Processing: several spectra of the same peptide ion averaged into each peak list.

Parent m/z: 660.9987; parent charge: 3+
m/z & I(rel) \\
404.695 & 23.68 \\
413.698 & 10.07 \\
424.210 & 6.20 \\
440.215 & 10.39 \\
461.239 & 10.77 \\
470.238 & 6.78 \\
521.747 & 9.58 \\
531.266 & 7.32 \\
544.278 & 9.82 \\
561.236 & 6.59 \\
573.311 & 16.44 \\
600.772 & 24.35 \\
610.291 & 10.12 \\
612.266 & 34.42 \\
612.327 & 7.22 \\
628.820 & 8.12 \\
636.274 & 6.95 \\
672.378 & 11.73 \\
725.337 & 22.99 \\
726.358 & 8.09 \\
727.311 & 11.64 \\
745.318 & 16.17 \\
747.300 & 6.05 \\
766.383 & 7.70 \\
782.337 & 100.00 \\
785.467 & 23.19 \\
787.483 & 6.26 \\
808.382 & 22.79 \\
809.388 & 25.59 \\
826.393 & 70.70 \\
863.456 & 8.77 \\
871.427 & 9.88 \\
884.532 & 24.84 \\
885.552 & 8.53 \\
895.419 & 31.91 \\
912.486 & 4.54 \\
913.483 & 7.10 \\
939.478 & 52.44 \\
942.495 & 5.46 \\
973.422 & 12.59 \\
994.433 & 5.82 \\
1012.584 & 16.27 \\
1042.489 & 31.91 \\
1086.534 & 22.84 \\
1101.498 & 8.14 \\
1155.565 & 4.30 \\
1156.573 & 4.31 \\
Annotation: [(782.337, "y6"), (826.393, "b8"), (939.478, "b9"), (612.266, "b6"), (895.419, "y7"), (1042.489, "y8"), (404.695, "b8-H2O++"), (725.337, "b7"), (1086.534, "b10"), (808.382, "b8-H2O"), (461.239, "b9-H2O++"), (440.215, "b4"), (610.291, "y4"), (413.698, "b8++"), (521.747, "y8++"), (628.820, "b12++"), (470.238, "b9++"), (424.210, "y3"), (1156.573, "y9 13C"), (1155.565, "y9")]
Potential peptides:
1. ARPDGDITIFIGDWYNK, 99%
Modified residues: none
Monoisotopic mass: 1979.9741 Da
Share of listed intensity explained: 62%
Backbone bonds with an ion: 10 of 16
Stretches of unproven order: A1-D4, G5-D6, Y15-K17

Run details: Origin (species): Zea mays. Method used for fragmentation: CID.